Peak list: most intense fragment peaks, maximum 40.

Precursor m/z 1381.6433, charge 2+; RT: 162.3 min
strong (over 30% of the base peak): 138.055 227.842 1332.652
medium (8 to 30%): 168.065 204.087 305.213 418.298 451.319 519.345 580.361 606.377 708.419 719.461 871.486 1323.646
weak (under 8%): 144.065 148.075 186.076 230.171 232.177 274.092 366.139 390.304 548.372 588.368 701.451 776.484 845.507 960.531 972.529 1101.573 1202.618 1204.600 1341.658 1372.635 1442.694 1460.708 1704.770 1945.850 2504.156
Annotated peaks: 451.319 = y1 +K[TMTpro], 580.361 = y2 +E, 708.419 = y3 +Q, 871.486 = y4 +Y, 972.529 = y5 +T, 1101.573 = y6 +E, 1202.618 = y7 +T, 1460.708 = y9 +EE, 1704.770 = y11 +ED, 418.298 = b1 +[TMTpro]-L, 519.345 = b2 +T, 606.377 = b3 +S, 719.461 = b4 +I, 776.484 = b5 +G, 1442.694 = y9-H2O, 1945.850 = y14-H3PO4, 588.368 = b3-H2O, 701.451 = b4-H2O, 845.507 = b6-H3PO4, 960.531 = b7-H3PO4, 1204.600 = b9-H3PO4, 390.304 = a1, 1332.652 = p-H3PO4(2+), 1372.635 = p-H2O(2+), 305.213 = tag ion
Likeliest peptide: [TMTpro]-LTSIGS[Phospho]DEDEETETYQEK[TMTpro] (0.99)
Modifications: a TMTpro tag on the N-terminus, phosphorylation on S6 and a TMTpro tag on K18
Chemical formula: C101[13C]14H183N22[15N]4O49P
Monoisotopic mass: 2761.2716 Da
Mass error: +0.2 ppm
Backbone bonds with an ion: 14 of 17
Protein match: Solute carrier family 12 member 6 (SLC12A6, Q9UHW9)
Location: 1027-1044
Protein's organism: Homo sapiens

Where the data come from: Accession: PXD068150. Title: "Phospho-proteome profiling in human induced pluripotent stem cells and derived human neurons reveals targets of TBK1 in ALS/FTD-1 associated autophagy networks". Species of origin: Homo sapiens. Sample conditions: method: TMTpro 18-plex, Orbitrap HCD MS2. Digest: trypsin. Fragmentation type: HCD.